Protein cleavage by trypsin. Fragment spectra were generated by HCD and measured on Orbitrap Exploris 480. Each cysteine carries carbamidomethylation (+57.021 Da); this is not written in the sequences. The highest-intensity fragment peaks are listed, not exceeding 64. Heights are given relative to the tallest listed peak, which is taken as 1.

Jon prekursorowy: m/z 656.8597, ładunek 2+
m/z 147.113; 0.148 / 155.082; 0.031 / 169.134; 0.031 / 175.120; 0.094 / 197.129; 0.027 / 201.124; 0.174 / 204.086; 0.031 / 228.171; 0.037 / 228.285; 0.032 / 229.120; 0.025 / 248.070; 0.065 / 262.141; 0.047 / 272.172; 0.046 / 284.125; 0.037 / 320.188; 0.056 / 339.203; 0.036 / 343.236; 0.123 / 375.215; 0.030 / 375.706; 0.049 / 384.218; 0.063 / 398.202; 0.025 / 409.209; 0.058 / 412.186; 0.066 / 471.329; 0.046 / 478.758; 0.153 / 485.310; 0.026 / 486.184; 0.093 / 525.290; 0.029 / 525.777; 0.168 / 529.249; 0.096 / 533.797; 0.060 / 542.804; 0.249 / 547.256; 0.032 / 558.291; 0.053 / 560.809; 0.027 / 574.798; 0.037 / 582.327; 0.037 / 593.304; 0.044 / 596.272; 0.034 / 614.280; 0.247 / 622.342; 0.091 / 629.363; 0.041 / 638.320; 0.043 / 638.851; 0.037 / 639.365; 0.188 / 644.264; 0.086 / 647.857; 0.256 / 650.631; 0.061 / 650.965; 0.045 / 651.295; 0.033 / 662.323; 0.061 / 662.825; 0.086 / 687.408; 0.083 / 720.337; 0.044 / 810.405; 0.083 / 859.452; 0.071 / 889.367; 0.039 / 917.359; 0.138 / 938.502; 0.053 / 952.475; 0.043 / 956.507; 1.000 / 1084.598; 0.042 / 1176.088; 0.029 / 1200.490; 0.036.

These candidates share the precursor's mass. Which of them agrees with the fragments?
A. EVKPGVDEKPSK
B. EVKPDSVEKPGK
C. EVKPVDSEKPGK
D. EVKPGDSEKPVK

The peptide is EVKPGDSEKPVK (D).

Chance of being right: 0.99
Peak identities: y9 956.507, p-H2O^2 647.857, y10^2 542.804, internal-PGDSEK 614.280, a2 201.124, y9^2 478.758, y1 147.113, y3 343.236, internal-PGDSE 486.184, y6 687.408, y8 859.452, y10-H2O^2 533.797, y9-H2O 938.502, y4 471.329, b9-H2O 952.475, y10 1084.598, y2-H2O 228.171, b11-H2O^2 574.798, b3-H2O 339.203, internal-PV-CO 169.134, internal-PG 155.082, internal-PV 197.129, internal-KPGD 398.202, b2 229.120